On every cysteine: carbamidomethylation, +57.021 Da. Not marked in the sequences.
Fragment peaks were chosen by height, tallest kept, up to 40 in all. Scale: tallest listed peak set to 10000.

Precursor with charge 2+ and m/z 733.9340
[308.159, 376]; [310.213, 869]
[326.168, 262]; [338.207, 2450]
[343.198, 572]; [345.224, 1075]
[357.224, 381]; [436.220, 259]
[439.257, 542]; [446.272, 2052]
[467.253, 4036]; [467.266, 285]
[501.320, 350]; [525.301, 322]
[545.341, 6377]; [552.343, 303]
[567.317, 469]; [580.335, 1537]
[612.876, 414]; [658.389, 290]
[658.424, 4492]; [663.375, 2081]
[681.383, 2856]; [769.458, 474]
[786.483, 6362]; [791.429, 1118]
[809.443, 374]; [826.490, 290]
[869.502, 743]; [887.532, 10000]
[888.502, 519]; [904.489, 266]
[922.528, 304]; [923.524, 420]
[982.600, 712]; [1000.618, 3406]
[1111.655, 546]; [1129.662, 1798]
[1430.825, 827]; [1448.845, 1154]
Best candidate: (pyro)-QLIELTQIVTGIR
How sure: firm
Other contenders: none
Modified residues: cyclisation to pyroglutamate on the N-terminus
Monoisotopic mass: 1465.8504 Da
Precursor error: +2.1 ppm
Peak annotations: 345.224 -> y3, 446.272 -> y4, 545.341 -> y5, 658.424 -> y6, 786.483 -> y7, 887.532 -> y8, 1000.618 -> y9, 1129.662 -> y10, 338.207 -> b3, 467.253 -> b4, 580.335 -> b5, 681.383 -> b6, 809.443 -> b7, 922.528 -> b8, 769.458 -> y7-NH3, 982.600 -> y9-H2O, 1111.655 -> y10-H2O, 612.876 -> y11-H2O 2+, 663.375 -> b6-H2O, 791.429 -> b7-H2O, 310.213 -> a3, 439.257 -> a4, 552.343 -> a5, 343.198 -> int. LTQ

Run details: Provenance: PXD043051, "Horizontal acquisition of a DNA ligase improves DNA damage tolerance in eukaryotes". The origin of the sample is Adineta vaga. For digestion, trypsin was used. Mass spectrometer: timsTOF Pro.